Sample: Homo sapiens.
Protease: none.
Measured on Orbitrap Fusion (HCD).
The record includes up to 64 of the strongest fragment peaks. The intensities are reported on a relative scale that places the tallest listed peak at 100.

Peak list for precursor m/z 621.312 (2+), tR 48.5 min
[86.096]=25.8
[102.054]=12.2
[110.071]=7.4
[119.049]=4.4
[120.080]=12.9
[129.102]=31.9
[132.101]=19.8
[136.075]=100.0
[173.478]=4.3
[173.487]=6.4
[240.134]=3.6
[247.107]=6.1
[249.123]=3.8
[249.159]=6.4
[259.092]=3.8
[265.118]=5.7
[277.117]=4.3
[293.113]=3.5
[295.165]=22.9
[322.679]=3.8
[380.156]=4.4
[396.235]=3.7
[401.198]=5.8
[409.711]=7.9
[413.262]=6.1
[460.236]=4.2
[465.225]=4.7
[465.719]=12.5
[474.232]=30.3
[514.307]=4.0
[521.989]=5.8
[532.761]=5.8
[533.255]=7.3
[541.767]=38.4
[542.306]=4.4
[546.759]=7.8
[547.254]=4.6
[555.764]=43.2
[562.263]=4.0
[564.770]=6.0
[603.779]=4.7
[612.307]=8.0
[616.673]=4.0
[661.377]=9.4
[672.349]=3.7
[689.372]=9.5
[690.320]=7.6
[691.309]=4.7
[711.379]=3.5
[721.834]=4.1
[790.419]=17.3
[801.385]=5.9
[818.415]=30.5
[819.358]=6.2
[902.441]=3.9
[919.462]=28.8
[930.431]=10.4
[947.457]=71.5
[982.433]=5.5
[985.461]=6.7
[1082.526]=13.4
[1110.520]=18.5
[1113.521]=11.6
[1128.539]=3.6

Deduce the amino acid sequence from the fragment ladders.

The precursor, m/z 621.312 with charge state 2+, has neutral mass 1240.609 Da.

Stepping through the y ions from the C-terminus, beginning from water plus a proton (19.018):
y1 132.101: +113.083 = L/I
y2 295.165: +163.064 = Y
y? 985.461: +690.296 = a gap, left open
y? 1113.521: +128.060 = Q
What is left from the last y ion to MH+: 128.10 = K

In the b series, reading runs from the N-terminus and begins at a proton (1.007):
b? 413.262: +412.255 = a gap, left open
b? 542.306: +129.044 = E
b? 689.372: +147.066 = F
b? 818.415: +129.043 = E
b? 947.457: +129.042 = E
b? 1110.520: +163.063 = Y
Beyond the last b ion, up to the whole peptide (MH+, less water): 113.09 = L/I

Across the two ladders, b 413.262 to the complement of y 985.461: 156.10 = R

The match is KQREFEEYI (calculated mass 1240.609 Da). The ladders do not distinguish L from I.

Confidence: high
Interpreted peaks:
y1 +I 132.101
y2 +Y 295.165
y7 985.461
y8 +Q 1113.521
b3 +KQR 413.262
b4 +E 542.306
b5 +F 689.372
b6 +E 818.415
b6 2+ 409.711
b7 +E 947.457
b7 2+ 474.232
b8 +Y 1110.520
b8 2+ 555.764
b2-NH3 240.134
b3-NH3 396.235
b5-NH3 672.349
b6-NH3 801.385
b6-NH3 2+ 401.198
b7-NH3 930.431
b7-H2O 2+ 465.225
b7-NH3 2+ 465.719
b8-H2O 2+ 546.759
b8-NH3 2+ 547.254
a4 514.307
a5 661.377
a6 790.419
a7 919.462
a8 1082.526
parent-H2O 2+ 612.307
int(EF-CO) 249.123
int(EE) 259.092
int(EY-CO) 265.118
int(EF) 277.117
int(EY) 293.113
int(REFE) 562.263
immonium L/I 86.096
immonium E 102.054
immonium F 120.080
immonium Y 136.075